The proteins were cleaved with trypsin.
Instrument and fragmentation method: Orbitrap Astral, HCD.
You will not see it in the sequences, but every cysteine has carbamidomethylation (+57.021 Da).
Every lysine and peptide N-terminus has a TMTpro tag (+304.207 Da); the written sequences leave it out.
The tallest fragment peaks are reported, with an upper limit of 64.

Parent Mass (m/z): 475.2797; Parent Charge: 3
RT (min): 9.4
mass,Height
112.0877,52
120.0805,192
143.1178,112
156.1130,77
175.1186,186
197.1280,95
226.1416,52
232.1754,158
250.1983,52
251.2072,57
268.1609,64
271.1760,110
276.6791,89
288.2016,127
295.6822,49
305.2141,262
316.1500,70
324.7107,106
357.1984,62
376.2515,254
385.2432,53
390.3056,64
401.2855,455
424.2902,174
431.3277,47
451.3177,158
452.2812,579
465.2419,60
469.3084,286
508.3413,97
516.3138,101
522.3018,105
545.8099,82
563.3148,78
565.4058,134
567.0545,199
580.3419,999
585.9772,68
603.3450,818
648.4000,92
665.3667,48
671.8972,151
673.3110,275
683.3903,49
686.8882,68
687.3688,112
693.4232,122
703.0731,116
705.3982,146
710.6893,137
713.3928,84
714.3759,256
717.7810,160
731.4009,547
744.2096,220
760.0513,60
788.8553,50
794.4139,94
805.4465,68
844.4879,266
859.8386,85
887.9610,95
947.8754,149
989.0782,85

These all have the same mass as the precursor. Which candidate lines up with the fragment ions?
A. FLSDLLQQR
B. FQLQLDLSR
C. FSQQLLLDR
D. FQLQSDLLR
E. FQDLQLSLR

Option D.

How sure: high
Identified fragments:
* 112.0877 = imm(R-17)
* 120.0805 = imm(F)
* 175.1186 = y1
* 271.1760 = y2-17
* 288.2016 = y2
* 305.2141 = cleaved tag
* 316.1500 = int SDL
* 357.1984 = y6-18(2+)
* 401.2855 = y3
* 424.2902 = a1
* 452.2812 = b1
* 516.3138 = y4
* 563.3148 = b2-17
* 580.3419 = b2
* 603.3450 = y5
* 693.4232 = b3
* 713.3928 = y6-18
* 714.3759 = y6-17
* 731.4009 = y6
* 844.4879 = y7